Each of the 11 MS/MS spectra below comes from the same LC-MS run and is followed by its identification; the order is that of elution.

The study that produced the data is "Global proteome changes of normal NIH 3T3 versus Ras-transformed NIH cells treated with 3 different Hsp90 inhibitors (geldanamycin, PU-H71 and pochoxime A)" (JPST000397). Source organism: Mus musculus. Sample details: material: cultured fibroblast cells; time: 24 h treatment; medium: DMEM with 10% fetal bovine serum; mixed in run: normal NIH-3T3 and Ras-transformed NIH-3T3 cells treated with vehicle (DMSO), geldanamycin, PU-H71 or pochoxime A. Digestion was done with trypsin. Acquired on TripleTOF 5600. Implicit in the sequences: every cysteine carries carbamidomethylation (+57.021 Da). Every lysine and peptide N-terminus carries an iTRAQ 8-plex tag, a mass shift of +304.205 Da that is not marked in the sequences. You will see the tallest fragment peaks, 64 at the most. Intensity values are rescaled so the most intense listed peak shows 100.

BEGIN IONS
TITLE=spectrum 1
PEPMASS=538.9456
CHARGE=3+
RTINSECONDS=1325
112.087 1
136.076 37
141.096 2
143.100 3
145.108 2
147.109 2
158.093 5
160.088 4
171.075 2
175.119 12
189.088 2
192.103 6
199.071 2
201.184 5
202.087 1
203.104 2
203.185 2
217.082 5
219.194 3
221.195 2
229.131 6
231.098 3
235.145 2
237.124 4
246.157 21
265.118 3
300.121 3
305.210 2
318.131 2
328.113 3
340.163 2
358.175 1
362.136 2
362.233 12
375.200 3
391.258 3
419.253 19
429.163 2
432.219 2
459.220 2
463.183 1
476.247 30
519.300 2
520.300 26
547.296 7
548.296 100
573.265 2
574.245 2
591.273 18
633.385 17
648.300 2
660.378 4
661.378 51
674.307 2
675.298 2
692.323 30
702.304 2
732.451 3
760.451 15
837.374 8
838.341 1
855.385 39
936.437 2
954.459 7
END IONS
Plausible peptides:
#1 GGELVYTDTEAR [99%]
Theoretical neutral mass: 1613.8204 Da
Observed mass: 1613.815 Da
Order not fixed by the main ion series: none
Assignments:
  112.09 Imm-R-NH3
  136.08 Imm-Y
  158.09 y1-NH3
  175.12 y1
  189.09 int. TD-CO
  199.07 int. TD-H2O
  203.10 int. TE-CO
  217.08 int. TD
  229.13 y2-NH3
  231.10 int. TE
  237.12 int. YT-CO
  246.16 y2
  265.12 int. YT
  300.12 int. TDT-H2O
  305.21 whole tag
  318.13 int. TDT
  358.18 y3-NH3
  362.23 b1
  375.20 y3
  391.26 a2
  419.25 b2
  459.22 y4-NH3
  476.25 y4
  520.30 a3
  548.30 b3
  573.27 y5-H2O
  574.25 y5-NH3
  591.27 y5
  633.39 a4
  661.38 b4
  674.31 y6-H2O
  675.30 y6-NH3
  692.32 y6
  732.45 a5
  760.45 b5
  837.37 y7-H2O
  855.39 y7
  936.44 y8-H2O
  954.46 y8

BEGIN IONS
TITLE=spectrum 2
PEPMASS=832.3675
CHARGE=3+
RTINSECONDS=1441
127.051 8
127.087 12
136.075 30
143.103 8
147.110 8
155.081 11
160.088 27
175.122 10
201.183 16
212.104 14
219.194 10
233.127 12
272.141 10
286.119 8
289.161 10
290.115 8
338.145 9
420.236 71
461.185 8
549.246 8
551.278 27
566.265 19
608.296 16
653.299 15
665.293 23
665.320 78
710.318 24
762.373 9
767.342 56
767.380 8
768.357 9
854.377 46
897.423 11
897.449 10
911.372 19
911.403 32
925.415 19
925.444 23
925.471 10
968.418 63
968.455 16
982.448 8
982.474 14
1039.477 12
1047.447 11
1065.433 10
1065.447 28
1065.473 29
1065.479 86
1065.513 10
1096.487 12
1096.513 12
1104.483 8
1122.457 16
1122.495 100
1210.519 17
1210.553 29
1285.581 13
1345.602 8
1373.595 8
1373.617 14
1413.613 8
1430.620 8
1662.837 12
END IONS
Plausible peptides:
#1 NMGGPYGGGNYGPGGSGGSGGYGGR at M+1 [90%]
Theoretical neutral mass: 2493.1034 Da
Observed mass: 2494.081 Da (M+1 peak)
Order not fixed by the main ion series: N1-Y11, G20-Y22
Assignments:
  136.08 Imm-Y
  175.12 y1
  212.10 int. GGP
  289.16 y3
  549.25 y6-NH3
  566.27 y6
  653.30 y7
  710.32 y8
  767.34 y9
  854.38 y10
  911.40 y11
  968.42 y12
  1047.45 y13-H2O
  1065.47 y13
  1104.48 y14-H2O
  1122.50 y14

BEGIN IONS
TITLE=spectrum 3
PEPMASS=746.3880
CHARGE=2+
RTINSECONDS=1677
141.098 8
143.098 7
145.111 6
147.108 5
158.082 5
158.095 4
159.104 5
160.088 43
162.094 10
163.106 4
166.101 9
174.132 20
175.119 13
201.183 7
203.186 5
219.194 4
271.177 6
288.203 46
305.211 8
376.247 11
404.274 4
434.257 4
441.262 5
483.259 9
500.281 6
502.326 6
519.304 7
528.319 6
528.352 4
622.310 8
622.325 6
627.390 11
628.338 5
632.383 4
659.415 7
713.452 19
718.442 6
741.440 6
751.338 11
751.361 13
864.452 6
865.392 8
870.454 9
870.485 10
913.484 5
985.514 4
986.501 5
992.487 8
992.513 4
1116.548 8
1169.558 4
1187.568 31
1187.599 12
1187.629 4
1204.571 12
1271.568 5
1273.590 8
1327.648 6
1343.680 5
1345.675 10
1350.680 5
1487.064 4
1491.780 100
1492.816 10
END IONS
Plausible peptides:
#1 AMDEIQPDLR [99%]
Theoretical neutral mass: 1490.7706 Da
Observed mass: 1490.761 Da
Order not fixed by the main ion series: P7-D8
Assignments:
  158.10 y1-NH3
  175.12 y1
  271.18 y2-NH3
  288.20 y2
  305.21 whole tag
  376.25 b1
  483.26 y4-NH3
  500.28 y4
  622.31 b3
  628.34 y5
  741.44 y6
  751.36 b4
  864.45 b5
  870.45 y7
  985.51 y8
  992.51 b6
  1116.55 y9
  1187.57 b8-NH3
  1204.57 b8
  1491.78 precursor

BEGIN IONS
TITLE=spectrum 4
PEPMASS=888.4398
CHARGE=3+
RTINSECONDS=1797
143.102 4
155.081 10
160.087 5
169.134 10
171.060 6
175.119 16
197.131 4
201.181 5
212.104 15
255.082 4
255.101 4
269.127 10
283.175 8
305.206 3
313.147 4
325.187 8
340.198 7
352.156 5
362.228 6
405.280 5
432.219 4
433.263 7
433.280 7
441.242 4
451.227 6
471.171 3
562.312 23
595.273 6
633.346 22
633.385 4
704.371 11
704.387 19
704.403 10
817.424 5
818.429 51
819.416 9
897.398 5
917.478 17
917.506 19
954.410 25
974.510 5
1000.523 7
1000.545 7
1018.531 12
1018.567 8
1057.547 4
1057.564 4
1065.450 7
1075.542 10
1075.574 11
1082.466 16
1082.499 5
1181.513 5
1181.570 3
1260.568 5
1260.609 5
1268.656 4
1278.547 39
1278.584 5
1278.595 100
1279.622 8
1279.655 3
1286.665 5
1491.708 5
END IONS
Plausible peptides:
#1 GAEAANVTGPDGVPVEGSRYAADR [90%]
Theoretical neutral mass: 2662.3254 Da
Observed mass: 2662.298 Da
Order not fixed by the main ion series: D11-R19, A21-D23
Assignments:
  175.12 y1
  362.23 b1
  405.28 a2
  432.22 y4
  433.26 b2
  562.31 b3
  595.27 y5
  633.35 b4
  704.39 b5
  818.43 b6
  917.51 b7
  1000.55 b8-H2O
  1018.53 b8
  1057.56 b9-H2O
  1075.57 b9
  1491.71 y14

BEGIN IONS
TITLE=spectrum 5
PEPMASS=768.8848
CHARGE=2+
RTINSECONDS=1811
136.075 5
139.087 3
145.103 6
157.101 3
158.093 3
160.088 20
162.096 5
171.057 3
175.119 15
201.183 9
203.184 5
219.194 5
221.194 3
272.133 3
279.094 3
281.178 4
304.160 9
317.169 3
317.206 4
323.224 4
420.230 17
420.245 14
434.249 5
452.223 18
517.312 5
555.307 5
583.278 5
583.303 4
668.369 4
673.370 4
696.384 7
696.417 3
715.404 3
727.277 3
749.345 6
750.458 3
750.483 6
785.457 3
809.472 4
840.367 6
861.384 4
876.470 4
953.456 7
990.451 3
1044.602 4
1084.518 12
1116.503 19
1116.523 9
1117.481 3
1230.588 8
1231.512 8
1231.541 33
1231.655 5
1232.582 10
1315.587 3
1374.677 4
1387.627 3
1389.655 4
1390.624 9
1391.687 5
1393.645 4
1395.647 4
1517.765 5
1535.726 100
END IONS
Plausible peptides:
#1 ELEAELEDER [90%]
Theoretical neutral mass: 1535.7622 Da
Observed mass: 1535.755 Da
Order not fixed by the main ion series: A4-E5, L6-D8
Assignments:
  158.09 y1-NH3
  175.12 y1
  304.16 y2
  434.25 b1
  861.38 y7
  876.47 b5
  990.45 y8

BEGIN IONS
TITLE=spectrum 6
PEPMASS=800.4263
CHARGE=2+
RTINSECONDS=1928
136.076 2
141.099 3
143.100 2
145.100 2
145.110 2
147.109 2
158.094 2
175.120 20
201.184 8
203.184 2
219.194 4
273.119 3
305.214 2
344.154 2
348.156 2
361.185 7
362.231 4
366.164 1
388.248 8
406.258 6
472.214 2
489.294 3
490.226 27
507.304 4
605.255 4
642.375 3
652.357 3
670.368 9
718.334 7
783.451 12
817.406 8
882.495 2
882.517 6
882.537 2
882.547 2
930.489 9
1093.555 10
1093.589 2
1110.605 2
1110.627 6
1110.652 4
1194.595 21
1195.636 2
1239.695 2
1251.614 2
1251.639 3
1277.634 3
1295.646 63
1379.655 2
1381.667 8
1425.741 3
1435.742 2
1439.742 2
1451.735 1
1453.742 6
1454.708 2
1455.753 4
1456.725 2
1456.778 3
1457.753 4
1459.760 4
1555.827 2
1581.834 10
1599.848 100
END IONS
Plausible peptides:
#1 TTYLVLDEADR [99%]
Theoretical neutral mass: 1598.8459 Da
Observed mass: 1598.838 Da
Order not fixed by the main ion series: A9-D10
Assignments:
  136.08 Imm-Y
  158.09 y1-NH3
  175.12 y1
  273.12 y2-NH3
  305.21 whole tag
  344.15 y3-NH3
  361.19 y3
  406.26 b1
  472.21 y4-H2O
  489.29 b2-H2O
  490.23 y4
  507.30 b2
  605.26 y5
  642.38 a3
  652.36 b3-H2O
  670.37 b3
  718.33 y6
  783.45 b4
  817.41 y7
  882.52 b5
  930.49 y8
  1093.56 y9
  1110.63 b7
  1194.60 y10
  1239.70 b8
  1425.74 b10
  1599.85 precursor

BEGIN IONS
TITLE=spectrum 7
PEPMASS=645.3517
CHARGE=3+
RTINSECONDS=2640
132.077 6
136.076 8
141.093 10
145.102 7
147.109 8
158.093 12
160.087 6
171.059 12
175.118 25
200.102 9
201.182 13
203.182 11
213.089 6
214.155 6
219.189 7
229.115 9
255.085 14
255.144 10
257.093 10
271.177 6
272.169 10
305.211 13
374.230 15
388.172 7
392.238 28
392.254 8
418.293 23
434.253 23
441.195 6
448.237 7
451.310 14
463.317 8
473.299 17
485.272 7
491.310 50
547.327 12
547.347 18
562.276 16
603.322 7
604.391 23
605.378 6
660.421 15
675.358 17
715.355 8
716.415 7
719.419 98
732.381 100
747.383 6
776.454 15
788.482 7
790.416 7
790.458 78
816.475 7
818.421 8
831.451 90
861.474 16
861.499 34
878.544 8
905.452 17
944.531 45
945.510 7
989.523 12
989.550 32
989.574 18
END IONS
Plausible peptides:
#1 ELLQQISAFDNVPR [90%]
Theoretical neutral mass: 1933.0576 Da
Observed mass: 1933.033 Da
Order not fixed by the main ion series: Q5-I6, F9-V12
Assignments:
  158.09 y1-NH3
  175.12 y1
  255.14 y2-NH3
  272.17 y2
  305.21 whole tag
  434.25 b1
  547.35 b2
  660.42 b3
  747.38 y6
  788.48 b4
  818.42 y7
  905.45 y8
Likely interfering peptide: SVLDAAQIVGLNCLR (3+, m/z 645.03): b2 491.31, y4 562.28, y5 675.36, b4 719.42, y6 732.38, b5 790.46, y7 831.45, b6 861.50, y8 944.53, b7 989.55

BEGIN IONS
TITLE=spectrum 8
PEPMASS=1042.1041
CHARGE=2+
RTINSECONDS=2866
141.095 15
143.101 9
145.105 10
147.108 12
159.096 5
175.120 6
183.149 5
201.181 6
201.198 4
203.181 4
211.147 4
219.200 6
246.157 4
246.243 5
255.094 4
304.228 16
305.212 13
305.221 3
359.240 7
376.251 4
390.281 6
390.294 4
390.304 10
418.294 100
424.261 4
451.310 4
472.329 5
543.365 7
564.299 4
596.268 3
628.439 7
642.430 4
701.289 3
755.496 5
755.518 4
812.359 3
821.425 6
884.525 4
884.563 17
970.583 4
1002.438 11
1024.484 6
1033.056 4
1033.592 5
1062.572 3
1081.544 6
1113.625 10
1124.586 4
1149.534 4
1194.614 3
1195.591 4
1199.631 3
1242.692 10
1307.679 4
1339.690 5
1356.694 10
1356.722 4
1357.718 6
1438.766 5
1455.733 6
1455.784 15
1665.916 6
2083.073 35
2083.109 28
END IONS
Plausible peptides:
#1 LPIVNENDELVAIIAR [99%]
Theoretical neutral mass: 2082.1992 Da
Observed mass: 2082.194 Da
Order not fixed by the main ion series: P2-I3, N7-D8
Assignments:
  175.12 y1
  183.15 int. PI-CO
  211.15 int. PI
  246.16 y2
  305.21 whole tag
  359.24 y3
  390.30 a1
  418.29 b1
  472.33 y4
  543.37 y5
  628.44 b3
  642.43 y6
  755.52 y7
  884.56 y8
  970.58 b6
  1033.59 precursor-NH3^2+
  1113.63 y10
  1242.69 y11
  1339.69 y12-NH3
  1356.72 y12
  1438.77 y13-NH3
  1455.78 y13
  1665.92 y15

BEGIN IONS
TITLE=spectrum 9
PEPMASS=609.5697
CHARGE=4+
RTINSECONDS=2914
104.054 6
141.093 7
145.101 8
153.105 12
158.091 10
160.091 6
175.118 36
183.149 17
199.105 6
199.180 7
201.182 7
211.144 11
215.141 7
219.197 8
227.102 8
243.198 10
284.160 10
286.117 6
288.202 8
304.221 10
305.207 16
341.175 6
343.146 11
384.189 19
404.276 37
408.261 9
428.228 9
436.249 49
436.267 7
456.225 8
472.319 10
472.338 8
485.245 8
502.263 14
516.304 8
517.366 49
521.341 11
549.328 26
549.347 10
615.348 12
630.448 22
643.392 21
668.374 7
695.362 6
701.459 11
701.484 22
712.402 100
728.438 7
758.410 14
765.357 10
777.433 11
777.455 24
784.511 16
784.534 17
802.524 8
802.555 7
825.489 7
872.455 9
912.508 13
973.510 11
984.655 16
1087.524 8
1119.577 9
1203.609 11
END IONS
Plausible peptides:
#1 MLLDPMGGIVMTNDGNAILR [99%]
Theoretical neutral mass: 2434.2689 Da
Observed mass: 2434.250 Da
Order not fixed by the main ion series: L3-D4, P5-G8, V10-M11, G15-N16, A17-I18
Assignments:
  104.05 Imm-M
  158.09 y1-NH3
  175.12 y1
  288.20 y2
  408.26 a1
  436.25 b1
  456.23 int. PMGGI
  472.32 y4
  521.34 a2
  549.33 b2
  643.39 y6
  758.41 y7
  777.46 b4
  872.46 y8
  973.51 y9
  1087.52 y10-NH3
  1119.58 b8
  1203.61 y11
Likely interfering peptide: VLLATLSIPITPER (3+, m/z 609.71): b3 630.45, b4 701.48, b5 802.52, y8 912.51

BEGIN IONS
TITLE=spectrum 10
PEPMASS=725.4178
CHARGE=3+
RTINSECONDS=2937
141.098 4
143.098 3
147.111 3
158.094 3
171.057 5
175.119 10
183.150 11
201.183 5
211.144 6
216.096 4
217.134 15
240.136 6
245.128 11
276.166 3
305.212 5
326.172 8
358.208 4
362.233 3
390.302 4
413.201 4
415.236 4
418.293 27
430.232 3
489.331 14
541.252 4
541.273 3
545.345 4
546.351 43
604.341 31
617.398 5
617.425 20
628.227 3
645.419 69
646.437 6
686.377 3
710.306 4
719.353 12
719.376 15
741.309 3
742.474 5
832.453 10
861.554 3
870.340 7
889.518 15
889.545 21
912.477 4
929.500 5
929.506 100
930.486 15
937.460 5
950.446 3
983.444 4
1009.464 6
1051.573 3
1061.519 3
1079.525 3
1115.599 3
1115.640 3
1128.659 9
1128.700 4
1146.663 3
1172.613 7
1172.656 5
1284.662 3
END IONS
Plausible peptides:
#1 LAGVPFLGSVPLDSQLTR [99%]
Theoretical neutral mass: 2173.2414 Da
Observed mass: 2173.232 Da
Order not fixed by the main ion series: S14-L16
Assignments:
  158.09 y1-NH3
  175.12 y1
  183.15 int. PL-CO
  211.14 int. PL
  216.10 int. SQ
  217.13 int. PF-CO
  245.13 int. PF
  276.17 y2
  305.21 whole tag
  326.17 int. PLD
  390.30 a1
  413.20 int. PLDS
  415.24 int. PFLG
  418.29 b1
  430.23 int. SQLT
  489.33 b2
  546.35 b3
  604.34 y5
  617.43 a4
  645.42 b4
  719.38 y6
  742.47 b5
  832.45 y7
  889.55 b6
  912.48 y8-NH3
  929.51 y8
  1115.60 y10
  1128.66 b9-H2O
  1146.66 b9
  1172.61 y11

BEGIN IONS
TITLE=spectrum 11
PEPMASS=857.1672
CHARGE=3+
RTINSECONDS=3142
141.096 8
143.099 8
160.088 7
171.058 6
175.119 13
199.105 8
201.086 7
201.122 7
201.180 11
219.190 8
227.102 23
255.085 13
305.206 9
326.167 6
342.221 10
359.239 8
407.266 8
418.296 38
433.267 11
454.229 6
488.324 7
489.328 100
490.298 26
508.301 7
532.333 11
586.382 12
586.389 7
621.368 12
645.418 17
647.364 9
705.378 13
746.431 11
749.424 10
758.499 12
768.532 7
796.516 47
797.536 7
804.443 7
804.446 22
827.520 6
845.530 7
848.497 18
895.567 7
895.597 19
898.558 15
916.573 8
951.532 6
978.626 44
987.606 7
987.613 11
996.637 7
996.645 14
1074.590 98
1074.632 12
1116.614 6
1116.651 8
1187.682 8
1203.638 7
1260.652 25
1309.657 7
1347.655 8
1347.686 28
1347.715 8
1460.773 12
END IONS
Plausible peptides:
#1 LAPPLVTLLSGEPEVQYVALR [99%]
Theoretical neutral mass: 2568.4834 Da
Observed mass: 2568.480 Da
Order not fixed by the main ion series: P4-L5, P13-E14, Y17-V18, A19-L20
Assignments:
  175.12 y1
  199.11 int. EP-CO
  201.12 int. VT
  227.10 int. EP
  359.24 y3
  407.27 int. PPLV
  418.30 b1
  454.23 int. PEVQ
  489.33 b2
  586.39 b3
  621.37 y5
  749.42 y6
  796.52 b5
  848.50 y7
  895.60 b6
  978.63 b7-H2O
  996.64 b7
  1074.59 y9
  1203.64 y10
  1260.65 y11
  1347.69 y12
  1460.77 y13